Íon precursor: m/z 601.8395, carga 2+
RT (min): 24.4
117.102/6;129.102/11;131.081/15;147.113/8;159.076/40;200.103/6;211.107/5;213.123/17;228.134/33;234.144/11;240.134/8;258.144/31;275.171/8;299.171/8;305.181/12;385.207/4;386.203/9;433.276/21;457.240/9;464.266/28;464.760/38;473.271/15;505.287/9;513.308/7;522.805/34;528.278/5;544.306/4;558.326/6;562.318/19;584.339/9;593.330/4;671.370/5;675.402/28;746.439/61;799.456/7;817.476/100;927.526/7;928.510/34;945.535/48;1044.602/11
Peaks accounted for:
147.113,y1 +K
234.144,y2 +S
305.181,y3 +A
433.276,y4 +K
562.318,y5 +E
675.402,y6 +L
746.439,y7 +A
817.476,y8 +A
945.535,y9 +Q
473.271,y9^2
1044.602,y10 +V
522.805,y10^2
558.326,y11^2 +A
159.076,b2 +SA
258.144,b3 +V
386.203,b4 +Q
457.240,b5 +A
528.278,b6 +A
129.102,y1-H2O
544.306,y5-H2O
927.526,y9-H2O
928.510,y9-NH3
464.266,y9-H2O^2
464.760,y9-NH3^2
240.134,b3-H2O
131.081,a2
593.330,precursor-NH3^2
200.103,internal QA
228.134,internal VQ
299.171,internal AVQ
385.207,internal AALE
Candidate peptides:
  SAVQAALEKASK - 99%
PTMs: none; Molecular formula: C51H91N15O18; Error: -1.8 ppm; Cleavages seen: 11 of 11; Observed mass: 1201.664 Da; Residues whose order the peaks leave open: none

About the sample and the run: How were the ions fragmented? By HCD. Source: synthetic peptides.